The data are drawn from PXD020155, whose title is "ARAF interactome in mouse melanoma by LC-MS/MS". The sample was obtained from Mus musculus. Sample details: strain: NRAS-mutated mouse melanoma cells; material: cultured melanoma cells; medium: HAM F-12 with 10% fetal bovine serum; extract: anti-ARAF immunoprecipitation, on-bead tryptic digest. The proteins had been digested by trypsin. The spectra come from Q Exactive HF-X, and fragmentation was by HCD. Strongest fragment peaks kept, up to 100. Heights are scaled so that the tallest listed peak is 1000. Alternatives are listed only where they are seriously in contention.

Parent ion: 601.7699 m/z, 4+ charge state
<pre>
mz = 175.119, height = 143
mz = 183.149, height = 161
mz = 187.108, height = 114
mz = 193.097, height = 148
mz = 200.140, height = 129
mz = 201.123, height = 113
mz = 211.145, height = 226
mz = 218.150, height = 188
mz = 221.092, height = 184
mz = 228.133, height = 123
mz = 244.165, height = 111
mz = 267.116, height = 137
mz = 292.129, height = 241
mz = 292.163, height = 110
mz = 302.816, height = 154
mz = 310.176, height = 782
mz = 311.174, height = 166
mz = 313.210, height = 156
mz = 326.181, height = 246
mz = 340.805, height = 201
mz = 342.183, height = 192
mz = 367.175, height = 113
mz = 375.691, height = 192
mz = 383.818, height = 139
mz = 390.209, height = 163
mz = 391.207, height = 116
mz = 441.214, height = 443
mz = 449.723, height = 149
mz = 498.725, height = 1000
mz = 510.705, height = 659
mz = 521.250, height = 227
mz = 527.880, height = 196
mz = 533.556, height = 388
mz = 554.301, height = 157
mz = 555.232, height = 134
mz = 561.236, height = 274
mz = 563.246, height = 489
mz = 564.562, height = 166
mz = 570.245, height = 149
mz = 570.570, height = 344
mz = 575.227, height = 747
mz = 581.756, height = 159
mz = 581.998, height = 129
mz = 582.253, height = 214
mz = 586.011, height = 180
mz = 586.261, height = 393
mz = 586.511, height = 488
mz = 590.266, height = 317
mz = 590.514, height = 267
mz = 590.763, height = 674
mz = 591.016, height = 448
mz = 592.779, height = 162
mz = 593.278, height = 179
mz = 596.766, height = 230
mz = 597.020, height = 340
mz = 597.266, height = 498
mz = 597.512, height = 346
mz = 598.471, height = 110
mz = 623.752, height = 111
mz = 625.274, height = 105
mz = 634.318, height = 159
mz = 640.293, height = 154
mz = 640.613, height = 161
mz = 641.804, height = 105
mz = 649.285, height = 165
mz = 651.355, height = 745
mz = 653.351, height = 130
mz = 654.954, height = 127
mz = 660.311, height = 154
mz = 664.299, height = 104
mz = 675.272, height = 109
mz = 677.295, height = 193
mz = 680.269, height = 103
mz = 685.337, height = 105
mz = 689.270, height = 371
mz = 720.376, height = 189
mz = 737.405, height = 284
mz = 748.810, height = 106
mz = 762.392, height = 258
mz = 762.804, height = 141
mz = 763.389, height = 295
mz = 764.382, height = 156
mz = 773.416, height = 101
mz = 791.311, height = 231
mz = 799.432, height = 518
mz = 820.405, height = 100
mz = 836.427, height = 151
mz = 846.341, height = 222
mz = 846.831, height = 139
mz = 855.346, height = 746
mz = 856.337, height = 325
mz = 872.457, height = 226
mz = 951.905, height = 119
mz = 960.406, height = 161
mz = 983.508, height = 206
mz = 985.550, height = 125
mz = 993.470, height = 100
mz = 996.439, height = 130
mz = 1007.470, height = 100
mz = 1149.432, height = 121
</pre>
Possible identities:
#1 RRGHNEMDEPMFTQPLMYK, carrying an aluminium ion in place of three protons (+23.958 Da) at an undetermined site, 90%
Protein match: 2-oxoglutarate dehydrogenase-like, mitochondrial (Ogdhl, E9Q7L0)
Protein positions: 516-534
Species: Mus musculus
Observed mass: 2403.050 Da
Assigned peaks: y2-H2O at 292.163, y2 at 310.176, b5^2 at 311.174, b2 at 313.210, y5^2 at 326.181, PLM internal at 342.183, b6-NH3^2 at 367.175, b6^2 at 375.691, b9^3 at 383.818, y6^2 at 390.209, y3 at 441.214, b8^2 at 498.725, y4 at 554.301, b9^2 at 575.227, parent-H2O^4 at 597.266, parent-NH3^4 at 597.512, b10^2 at 623.752, y5-NH3 at 634.318, y5 at 651.355, b11-H2O^2 at 680.269, b11^2 at 689.270, y6-NH3 at 762.392, b12^2 at 762.804, b8 at 996.439, b9 at 1149.432